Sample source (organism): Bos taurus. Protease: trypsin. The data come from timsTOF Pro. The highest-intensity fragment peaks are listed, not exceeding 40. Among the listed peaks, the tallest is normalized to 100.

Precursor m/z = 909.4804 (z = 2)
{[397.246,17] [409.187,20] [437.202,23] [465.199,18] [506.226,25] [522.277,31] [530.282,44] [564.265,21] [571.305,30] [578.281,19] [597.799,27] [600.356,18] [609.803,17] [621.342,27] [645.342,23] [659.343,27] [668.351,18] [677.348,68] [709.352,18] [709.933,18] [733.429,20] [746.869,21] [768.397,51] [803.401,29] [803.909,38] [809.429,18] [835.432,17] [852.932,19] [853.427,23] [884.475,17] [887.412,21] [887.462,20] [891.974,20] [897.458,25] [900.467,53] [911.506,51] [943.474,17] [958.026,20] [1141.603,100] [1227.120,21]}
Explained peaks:
409.187 y3
522.277 y4
621.342 y5
768.397 y6
1141.603 y9
571.305 y9++
803.401 y13++
852.932 y14++
530.282 b5
677.348 b6
397.246 b4-H2O
659.343 b6-H2O
900.467 precursor-H2O++
465.199 internal TTDF
733.429 internal PLYFVI
803.909 y13++ isotope
853.427 y14++ isotope
Peptide call: IVTTDFPLYFVIM[Oxidation]SR (almost certain, 99%)
Modified residues: oxidation on M13
Calculated monoisotopic mass: 1816.9433 Da
Matched intensity: 55%
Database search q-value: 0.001
Measured neutral mass: 1816.946 Da
Order not fixed by the main ion series: T3-D5, P7-Y9, M13-R15